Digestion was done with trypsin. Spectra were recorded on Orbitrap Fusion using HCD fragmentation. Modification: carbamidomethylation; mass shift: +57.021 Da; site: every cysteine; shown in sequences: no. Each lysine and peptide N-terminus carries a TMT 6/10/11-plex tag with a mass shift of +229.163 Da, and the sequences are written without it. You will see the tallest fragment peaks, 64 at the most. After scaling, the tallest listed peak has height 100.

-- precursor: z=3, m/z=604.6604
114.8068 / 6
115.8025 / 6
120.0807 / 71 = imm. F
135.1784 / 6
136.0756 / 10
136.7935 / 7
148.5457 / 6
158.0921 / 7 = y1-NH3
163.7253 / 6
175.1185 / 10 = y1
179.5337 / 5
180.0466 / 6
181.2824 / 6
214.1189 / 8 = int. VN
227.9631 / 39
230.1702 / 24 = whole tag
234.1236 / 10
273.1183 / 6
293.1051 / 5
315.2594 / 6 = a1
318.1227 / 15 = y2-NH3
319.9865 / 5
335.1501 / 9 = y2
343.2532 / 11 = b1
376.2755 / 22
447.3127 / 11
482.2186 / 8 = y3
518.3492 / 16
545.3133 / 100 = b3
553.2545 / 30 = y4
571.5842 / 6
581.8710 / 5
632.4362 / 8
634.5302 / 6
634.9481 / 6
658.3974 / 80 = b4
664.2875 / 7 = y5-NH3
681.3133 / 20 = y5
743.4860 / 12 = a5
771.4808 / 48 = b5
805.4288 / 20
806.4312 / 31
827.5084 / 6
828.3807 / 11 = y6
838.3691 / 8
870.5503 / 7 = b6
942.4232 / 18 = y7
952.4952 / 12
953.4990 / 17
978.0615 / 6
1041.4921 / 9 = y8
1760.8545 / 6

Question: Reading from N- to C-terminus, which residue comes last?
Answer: R, arginine.

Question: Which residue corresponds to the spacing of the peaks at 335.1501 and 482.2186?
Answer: Delta = 147.0685; match: phenylalanine (F) (residue mass 147.0684).

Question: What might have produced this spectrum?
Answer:
1. ISDLIVNFQAFCR (0.99)